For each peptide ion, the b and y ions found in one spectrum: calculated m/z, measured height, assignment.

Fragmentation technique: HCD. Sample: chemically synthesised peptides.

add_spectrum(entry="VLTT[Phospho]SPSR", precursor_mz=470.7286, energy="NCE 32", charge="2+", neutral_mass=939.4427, productMz=[175.119,213.160,262.151,314.207,359.204,364.652,421.194,446.236,627.250,728.297,841.382], i=[130,999,40,120,679,120,290,799,40,330,180], label=["y1","b2","y2","b3","y3","y6^2","y7^2","y4","y5","y6","y7"])

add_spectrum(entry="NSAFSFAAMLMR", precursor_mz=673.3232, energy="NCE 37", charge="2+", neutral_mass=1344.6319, productMz=[175.119,202.082,273.119,419.243,420.188,550.284,621.321,692.358,839.427,926.459,1073.527,1144.564], i=[250,679,430,80,20,170,320,460,460,999,729,270], label=["y1","b2","b3","y3","b4","y4","y5","y6","y7","y8","y9","y10"])

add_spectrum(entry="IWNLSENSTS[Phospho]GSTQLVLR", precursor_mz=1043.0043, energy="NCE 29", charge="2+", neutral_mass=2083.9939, productMz=[175.119,288.203,300.171,387.271,414.214,500.355,527.298,628.414,729.462,816.494,873.515,1228.593,1342.636,1471.679,1558.711], i=[220,410,519,290,999,110,180,140,170,110,340,150,240,150,230], label=["y1","y2","b2","y3","b3","y4","b4","y5","y6","y7","y8","y11","y12","y13","y14"])